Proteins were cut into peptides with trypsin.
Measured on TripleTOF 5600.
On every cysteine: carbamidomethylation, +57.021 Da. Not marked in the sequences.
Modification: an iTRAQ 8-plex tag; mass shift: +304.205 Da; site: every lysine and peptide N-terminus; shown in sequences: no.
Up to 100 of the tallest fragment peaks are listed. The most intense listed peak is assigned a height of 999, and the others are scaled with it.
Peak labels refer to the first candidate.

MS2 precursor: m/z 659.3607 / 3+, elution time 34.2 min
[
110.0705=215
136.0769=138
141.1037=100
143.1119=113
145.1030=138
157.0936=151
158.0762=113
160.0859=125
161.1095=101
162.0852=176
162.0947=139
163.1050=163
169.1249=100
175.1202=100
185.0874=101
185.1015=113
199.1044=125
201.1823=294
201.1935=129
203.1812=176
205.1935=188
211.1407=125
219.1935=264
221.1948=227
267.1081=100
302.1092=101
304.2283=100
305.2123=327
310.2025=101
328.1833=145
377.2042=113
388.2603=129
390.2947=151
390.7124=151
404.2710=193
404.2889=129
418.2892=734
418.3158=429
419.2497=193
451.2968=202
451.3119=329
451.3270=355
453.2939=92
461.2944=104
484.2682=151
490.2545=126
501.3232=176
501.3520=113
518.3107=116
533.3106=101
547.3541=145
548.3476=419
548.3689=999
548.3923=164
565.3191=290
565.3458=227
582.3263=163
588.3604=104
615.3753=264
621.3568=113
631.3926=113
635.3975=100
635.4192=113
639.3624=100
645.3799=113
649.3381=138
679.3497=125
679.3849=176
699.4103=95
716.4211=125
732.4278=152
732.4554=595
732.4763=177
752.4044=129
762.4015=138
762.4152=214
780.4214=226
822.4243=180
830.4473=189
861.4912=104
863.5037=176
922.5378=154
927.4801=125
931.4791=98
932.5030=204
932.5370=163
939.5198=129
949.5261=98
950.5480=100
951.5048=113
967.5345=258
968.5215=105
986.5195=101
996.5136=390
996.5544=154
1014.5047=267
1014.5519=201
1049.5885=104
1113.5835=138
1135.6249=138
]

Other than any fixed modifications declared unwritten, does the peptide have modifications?
Yes, as follows: oxidation on M2.

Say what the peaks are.
451.3119 is y1 | 548.3689 is y2 | 635.3975 is y3 | 732.4554 is y4 | 863.5037 is y5 | 1049.5885 is y7 | 418.2892 is b1 | 565.3191 is b2 | 679.3849 is b3 | 780.4214 is b4 | 927.4801 is b5 | 1014.5047 is b6 | 1113.5835 is b7 | 615.3753 is b3-CH4SO | 716.4211 is b4-CH4SO | 762.4152 is b4-H2O | 996.5136 is b6-H2O | 390.2947 is a1 | 986.5195 is a6 | 305.2123 is whole tag

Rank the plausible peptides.
IM[Oxidation]NTFSVMPSPK, probability 99%

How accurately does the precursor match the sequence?
Compared with the calculated m/z (659.3650), the error amounts to -6.5 ppm.

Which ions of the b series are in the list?
b1, b2, b3, b4, b5, b6 and b7.

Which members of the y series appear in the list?
y1, y2, y3, y4, y5 and y7.